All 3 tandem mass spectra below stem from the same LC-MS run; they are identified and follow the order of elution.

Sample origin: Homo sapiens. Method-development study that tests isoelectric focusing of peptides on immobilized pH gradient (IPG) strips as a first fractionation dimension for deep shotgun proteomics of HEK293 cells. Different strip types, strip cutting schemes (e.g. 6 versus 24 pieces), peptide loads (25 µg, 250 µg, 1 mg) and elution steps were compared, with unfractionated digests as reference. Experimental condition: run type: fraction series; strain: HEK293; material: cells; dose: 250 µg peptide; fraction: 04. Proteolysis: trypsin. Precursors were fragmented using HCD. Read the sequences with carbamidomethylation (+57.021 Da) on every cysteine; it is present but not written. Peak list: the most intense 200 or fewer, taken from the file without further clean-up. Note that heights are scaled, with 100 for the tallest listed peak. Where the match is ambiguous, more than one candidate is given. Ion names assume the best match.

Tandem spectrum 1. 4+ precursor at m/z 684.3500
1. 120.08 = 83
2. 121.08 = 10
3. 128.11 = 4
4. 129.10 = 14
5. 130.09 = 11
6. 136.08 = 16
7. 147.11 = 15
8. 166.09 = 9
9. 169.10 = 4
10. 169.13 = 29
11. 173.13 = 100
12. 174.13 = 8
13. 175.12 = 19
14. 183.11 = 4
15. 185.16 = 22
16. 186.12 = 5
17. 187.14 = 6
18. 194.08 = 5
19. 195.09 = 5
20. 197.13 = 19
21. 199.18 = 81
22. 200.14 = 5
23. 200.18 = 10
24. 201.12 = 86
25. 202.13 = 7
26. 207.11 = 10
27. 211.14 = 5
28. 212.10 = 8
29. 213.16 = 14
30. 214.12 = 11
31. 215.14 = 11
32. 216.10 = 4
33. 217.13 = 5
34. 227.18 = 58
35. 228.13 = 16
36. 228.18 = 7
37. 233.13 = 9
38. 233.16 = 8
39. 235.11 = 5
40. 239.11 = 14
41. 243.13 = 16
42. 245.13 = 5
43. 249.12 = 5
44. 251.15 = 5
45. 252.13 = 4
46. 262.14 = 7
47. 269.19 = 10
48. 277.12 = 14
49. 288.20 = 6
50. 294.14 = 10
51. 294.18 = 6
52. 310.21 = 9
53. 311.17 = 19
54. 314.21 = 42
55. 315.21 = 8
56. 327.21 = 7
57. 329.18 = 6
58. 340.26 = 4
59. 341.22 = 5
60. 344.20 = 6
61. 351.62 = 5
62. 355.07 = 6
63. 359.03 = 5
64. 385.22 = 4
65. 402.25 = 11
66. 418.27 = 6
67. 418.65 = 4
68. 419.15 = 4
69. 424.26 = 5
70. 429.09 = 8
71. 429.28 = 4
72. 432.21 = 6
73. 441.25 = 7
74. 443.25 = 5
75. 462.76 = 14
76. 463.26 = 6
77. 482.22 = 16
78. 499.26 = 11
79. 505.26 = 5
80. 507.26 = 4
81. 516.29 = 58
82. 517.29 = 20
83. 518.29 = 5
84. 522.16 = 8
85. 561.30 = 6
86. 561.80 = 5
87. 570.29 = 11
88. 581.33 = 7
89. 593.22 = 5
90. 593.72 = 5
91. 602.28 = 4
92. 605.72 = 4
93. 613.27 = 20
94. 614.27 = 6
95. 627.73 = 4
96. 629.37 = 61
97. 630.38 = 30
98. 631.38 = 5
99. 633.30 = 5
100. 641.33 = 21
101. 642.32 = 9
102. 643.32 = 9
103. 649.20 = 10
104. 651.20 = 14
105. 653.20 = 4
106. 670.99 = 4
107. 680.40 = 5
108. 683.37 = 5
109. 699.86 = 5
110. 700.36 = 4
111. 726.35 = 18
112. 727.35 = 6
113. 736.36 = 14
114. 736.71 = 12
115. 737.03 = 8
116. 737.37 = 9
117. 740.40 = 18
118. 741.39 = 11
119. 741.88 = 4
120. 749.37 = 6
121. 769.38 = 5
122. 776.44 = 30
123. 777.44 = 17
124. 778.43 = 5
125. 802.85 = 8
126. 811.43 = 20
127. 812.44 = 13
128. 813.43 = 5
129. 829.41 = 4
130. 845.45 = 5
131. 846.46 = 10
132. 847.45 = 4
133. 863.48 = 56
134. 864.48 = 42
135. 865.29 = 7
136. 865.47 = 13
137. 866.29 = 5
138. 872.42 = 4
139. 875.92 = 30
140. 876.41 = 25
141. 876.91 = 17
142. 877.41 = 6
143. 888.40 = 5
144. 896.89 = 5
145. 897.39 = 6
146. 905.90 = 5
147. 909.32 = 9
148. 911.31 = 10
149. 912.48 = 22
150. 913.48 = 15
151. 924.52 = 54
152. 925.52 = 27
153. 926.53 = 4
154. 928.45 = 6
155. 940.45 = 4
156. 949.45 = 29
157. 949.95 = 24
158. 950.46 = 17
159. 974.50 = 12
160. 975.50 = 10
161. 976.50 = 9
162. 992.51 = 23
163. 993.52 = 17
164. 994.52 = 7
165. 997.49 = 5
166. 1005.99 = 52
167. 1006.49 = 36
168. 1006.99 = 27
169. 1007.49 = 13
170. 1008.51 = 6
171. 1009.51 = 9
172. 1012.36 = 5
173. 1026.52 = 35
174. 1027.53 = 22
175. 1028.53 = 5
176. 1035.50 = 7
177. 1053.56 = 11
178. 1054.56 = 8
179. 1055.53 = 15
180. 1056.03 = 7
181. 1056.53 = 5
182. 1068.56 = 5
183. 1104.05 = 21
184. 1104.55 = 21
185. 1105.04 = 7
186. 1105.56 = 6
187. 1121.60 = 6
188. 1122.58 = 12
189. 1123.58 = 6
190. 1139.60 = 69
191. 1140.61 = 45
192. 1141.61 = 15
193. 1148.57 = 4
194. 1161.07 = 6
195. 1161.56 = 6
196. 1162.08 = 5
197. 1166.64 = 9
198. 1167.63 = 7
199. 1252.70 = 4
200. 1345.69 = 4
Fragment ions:
147.11: y(1)
262.14: y(2)
482.22: y(4)
613.27: y(5)
726.35: y(6)
432.21: y(7)(2+)
570.29: y(9)(2+)
875.92: y(14)(2+)
949.45: y(15)(2+)
633.30: y(15)(3+)
1005.99: y(16)(2+)
670.99: y(16)(3+)
1055.53: y(17)(2+)
1104.05: y(18)(2+)
736.36: y(18)(3+)
201.12: b(2)
314.21: b(3)
129.10: y(1)-18
130.09: y(1)-17
940.45: y(15)-18(2+)
183.11: b(2)-18
173.13: a(2)
310.21: internal PVL
120.08: imm. F
136.08: imm. Y
121.08: imm. F+i
174.13: a(2)+i
202.13: b(2)+i
315.21: b(3)+i
614.27: y(5)+i
727.35: y(6)+i
876.41: y(14)(2+)+i
949.95: y(15)(2+)+i
1006.49: y(16)(2+)+i
1006.99: y(16)(2+)+2i
1007.49: y(16)(2+)+3i
1056.03: y(17)(2+)+i
1056.53: y(17)(2+)+2i
1104.55: y(18)(2+)+i
Interpretation: SLLVN[Deamidated]PVLFPNREDYIHLMGYDK
Match confidence: highly likely
Other contenders: SLLVNPVLFPNREDYIHLMGYDK selected as M+1 (less likely)
Either deamidation, or the instrument picked a heavier isotope.
Precursor mass error: -4.7 ppm
Bonds covered: 14 of 22
Organism: Homo sapiens
Observed mass: 2733.371 Da

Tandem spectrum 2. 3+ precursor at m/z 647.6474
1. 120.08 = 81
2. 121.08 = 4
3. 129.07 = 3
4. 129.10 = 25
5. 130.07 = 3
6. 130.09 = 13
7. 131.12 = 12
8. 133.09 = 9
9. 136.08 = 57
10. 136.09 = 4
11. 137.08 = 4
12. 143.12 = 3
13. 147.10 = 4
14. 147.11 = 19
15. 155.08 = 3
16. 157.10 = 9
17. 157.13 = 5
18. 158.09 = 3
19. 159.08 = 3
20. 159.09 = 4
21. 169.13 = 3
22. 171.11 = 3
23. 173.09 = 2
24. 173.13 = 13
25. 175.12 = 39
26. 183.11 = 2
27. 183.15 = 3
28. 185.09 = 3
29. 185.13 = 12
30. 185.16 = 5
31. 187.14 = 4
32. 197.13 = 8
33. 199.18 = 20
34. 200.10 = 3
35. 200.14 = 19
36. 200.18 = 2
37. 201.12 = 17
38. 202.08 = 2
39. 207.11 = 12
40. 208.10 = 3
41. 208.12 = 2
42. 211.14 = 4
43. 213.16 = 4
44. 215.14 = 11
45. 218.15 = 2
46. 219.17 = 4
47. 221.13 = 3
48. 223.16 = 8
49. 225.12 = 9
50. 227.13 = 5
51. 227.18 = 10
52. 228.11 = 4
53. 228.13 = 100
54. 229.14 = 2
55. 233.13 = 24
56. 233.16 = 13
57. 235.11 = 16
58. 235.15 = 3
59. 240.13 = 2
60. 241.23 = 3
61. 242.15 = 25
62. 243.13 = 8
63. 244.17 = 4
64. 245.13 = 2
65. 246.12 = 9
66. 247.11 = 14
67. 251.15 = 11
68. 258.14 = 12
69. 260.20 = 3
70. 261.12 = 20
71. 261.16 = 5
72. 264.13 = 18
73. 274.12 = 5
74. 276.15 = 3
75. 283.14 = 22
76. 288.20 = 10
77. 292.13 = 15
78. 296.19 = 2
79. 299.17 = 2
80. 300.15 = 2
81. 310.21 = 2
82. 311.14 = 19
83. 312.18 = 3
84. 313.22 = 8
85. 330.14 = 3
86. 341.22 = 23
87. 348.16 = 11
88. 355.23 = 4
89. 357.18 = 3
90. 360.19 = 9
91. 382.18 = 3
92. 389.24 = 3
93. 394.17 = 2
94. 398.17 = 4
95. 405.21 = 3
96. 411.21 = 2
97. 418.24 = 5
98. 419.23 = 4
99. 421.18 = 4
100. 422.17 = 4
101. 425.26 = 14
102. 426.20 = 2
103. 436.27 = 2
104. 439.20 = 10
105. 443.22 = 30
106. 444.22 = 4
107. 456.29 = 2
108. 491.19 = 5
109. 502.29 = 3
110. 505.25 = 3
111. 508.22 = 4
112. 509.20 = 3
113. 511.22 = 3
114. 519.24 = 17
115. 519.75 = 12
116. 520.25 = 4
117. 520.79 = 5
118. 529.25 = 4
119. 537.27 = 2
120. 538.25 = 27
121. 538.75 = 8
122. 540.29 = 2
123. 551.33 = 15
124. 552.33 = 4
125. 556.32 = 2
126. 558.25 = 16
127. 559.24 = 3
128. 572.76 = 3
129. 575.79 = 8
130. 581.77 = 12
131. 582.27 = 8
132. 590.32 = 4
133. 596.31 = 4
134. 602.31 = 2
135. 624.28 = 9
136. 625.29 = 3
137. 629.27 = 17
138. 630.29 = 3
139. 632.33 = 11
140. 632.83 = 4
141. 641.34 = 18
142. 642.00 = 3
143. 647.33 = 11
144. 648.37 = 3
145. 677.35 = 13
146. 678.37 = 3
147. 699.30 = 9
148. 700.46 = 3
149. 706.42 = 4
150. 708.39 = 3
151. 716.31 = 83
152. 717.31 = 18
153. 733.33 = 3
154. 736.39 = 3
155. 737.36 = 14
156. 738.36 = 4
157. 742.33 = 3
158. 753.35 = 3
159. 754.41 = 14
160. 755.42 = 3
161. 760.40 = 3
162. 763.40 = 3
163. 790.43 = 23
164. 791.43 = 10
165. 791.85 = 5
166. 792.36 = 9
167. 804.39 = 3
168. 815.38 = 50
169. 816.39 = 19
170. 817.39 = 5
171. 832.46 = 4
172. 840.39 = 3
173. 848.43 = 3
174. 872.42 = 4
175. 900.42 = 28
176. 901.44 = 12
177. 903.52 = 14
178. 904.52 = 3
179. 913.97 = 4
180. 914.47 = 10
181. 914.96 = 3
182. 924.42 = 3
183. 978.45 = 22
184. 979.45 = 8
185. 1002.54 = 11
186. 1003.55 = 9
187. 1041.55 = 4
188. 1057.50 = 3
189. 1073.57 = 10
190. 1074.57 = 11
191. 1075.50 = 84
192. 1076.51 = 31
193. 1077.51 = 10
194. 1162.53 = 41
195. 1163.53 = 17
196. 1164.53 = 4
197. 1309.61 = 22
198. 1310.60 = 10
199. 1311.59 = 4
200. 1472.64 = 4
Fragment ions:
175.12: y(1)
312.18: y(2)
443.22: y(3)
558.25: y(4)
716.31: y(6)
815.38: y(7)
978.45: y(8)
1075.50: y(9)
538.25: y(9)(2+)
1162.53: y(10)
581.77: y(10)(2+)
1309.61: y(11)
228.13: b(2)
341.22: b(3)
158.09: y(1)-17
426.20: y(3)-17
529.25: y(9)-18(2+)
572.76: y(10)-18(2+)
791.85: y(13)-18(2+)
792.36: y(13)-17(2+)
848.43: b(7)-18
200.14: a(2)
313.22: a(3)
157.10: internal SP-28
159.08: internal SA
185.09: internal SP
199.18: internal LI-28
207.11: internal FS-28
227.18: internal LI
233.13: internal PY-28
235.11: internal FS
240.13: internal VSA-18
242.15: internal IQ
258.14: internal VSA
261.12: internal PY
264.13: internal QY-28
283.14: internal YF-28
292.13: internal QY
311.14: internal YF
330.14: internal SPY-18
348.16: internal SPY
355.23: internal LIQ
360.19: internal PYV
398.17: internal YFS
405.21: internal IQY
439.20: internal QYF
120.08: imm. F
136.08: imm. Y
121.08: imm. F+i
137.08: imm. Y+i
200.18: internal LI-28+i
208.12: internal FS-28+i
229.14: b(2)+i
444.22: y(3)+i
538.75: y(9)(2+)+i
582.27: y(10)(2+)+i
717.31: y(6)+i
816.39: y(7)+i
817.39: y(7)+2i
979.45: y(8)+i
1076.51: y(9)+i
1077.51: y(9)+2i
1163.53: y(10)+i
1164.53: y(10)+2i
Interpretation: [Carbamyl]-ALIQYFSPYVSADMHR
Match confidence: almost certain
Precursor mass error: -2.4 ppm
Bonds covered: 12 of 15
Organism: Homo sapiens
Observed mass: 1939.920 Da

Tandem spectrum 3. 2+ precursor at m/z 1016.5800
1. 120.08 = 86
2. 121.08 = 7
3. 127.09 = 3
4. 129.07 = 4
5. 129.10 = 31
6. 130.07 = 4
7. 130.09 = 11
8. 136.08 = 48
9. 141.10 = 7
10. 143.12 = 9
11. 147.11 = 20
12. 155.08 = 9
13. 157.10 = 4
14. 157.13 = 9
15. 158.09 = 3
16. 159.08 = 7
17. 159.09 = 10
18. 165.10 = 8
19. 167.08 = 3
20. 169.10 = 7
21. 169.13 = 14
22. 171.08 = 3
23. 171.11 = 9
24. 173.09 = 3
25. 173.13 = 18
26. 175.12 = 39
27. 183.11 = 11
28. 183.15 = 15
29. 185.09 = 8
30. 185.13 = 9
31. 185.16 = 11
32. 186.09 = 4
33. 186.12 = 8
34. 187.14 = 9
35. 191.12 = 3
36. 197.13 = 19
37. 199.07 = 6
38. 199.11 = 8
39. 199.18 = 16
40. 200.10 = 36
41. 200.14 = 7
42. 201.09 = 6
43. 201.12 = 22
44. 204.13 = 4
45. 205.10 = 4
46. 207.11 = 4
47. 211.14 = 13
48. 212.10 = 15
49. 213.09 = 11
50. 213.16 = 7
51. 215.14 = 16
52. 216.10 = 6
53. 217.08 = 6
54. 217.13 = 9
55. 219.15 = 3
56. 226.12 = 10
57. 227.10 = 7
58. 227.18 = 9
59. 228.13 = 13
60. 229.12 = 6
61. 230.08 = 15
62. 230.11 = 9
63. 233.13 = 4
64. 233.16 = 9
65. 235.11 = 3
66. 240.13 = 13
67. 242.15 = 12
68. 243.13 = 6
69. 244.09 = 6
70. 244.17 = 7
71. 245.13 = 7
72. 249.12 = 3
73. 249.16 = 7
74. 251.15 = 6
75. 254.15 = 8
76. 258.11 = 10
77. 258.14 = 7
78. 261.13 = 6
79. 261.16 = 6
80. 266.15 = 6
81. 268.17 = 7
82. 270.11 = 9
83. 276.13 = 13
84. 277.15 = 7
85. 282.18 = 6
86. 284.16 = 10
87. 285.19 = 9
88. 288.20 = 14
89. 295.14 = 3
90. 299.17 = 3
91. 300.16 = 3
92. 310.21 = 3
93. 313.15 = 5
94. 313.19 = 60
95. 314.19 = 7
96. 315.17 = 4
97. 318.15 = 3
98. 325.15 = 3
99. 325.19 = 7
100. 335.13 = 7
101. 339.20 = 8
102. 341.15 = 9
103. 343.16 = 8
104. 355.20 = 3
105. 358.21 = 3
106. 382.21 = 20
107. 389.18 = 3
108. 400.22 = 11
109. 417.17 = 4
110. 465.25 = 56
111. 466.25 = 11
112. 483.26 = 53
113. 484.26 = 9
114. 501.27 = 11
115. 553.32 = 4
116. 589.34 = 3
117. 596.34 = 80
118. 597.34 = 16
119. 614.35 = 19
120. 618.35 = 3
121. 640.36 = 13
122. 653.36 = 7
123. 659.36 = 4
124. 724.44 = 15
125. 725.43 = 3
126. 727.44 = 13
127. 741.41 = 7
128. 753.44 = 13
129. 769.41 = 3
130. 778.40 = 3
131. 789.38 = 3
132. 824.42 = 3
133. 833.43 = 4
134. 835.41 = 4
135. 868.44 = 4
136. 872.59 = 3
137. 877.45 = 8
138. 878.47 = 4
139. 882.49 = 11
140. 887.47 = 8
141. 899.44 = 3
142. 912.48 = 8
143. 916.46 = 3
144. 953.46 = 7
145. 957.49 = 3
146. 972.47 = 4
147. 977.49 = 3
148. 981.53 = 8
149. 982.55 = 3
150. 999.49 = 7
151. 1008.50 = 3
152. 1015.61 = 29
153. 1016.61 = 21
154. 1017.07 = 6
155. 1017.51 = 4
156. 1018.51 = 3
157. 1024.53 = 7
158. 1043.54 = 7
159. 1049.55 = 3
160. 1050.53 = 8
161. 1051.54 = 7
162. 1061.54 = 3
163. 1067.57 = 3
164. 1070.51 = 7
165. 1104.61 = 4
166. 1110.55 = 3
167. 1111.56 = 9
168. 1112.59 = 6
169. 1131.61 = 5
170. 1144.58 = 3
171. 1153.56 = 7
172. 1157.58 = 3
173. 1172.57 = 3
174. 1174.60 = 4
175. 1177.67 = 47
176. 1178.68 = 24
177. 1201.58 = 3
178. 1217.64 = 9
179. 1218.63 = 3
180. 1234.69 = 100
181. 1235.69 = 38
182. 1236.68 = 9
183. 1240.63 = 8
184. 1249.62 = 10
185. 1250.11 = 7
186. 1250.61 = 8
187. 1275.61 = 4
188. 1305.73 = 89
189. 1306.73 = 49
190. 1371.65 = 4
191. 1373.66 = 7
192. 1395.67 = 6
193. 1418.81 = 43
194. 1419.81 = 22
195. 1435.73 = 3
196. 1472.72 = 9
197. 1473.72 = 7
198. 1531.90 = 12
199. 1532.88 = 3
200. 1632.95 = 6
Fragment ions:
175.12: y(1)
288.20: y(2)
553.32: y(4)
640.36: y(5)
753.44: y(6)
1177.67: y(10)
589.34: y(10)(2+)
1234.69: y(11)
1305.73: y(12)
1418.81: y(13)
1531.90: y(14)
1632.95: y(15)
200.10: b(2)
313.19: b(3)
400.22: b(4)
501.27: b(5)
614.35: b(6)
727.44: b(7)
158.09: y(1)-17
382.21: b(4)-18
483.26: b(5)-18
596.34: b(6)-18
285.19: a(3)
127.09: internal GP-28
129.07: internal AG
155.08: internal GP
157.13: internal IA-28
169.13: internal PV-28
173.13: internal LS-28
183.11: internal LS-18
185.13: internal IA
185.16: internal VL-28
187.14: internal TL-28
197.13: internal PV
199.18: internal LI-28
201.12: internal LS
213.16: internal VL
215.14: internal TL
226.12: internal AGP
227.18: internal LI
229.12: internal VE
242.15: internal QL
243.13: internal EI
254.15: internal GPV
325.19: internal AGPV
339.20: internal IAGP
314.19: b(3)+i
484.26: b(5)-18+i
597.34: b(6)-18+i
1178.68: y(10)+i
1235.69: y(11)+i
1306.73: y(12)+i
1419.81: y(13)+i
Interpretation: [Carbamyl]-GVLSTLIAGPVVEISHQLR
Match confidence: almost certain
Precursor mass error: -1.1 ppm
Bonds covered: 13 of 18
Organism: Homo sapiens
Observed mass: 2031.145 Da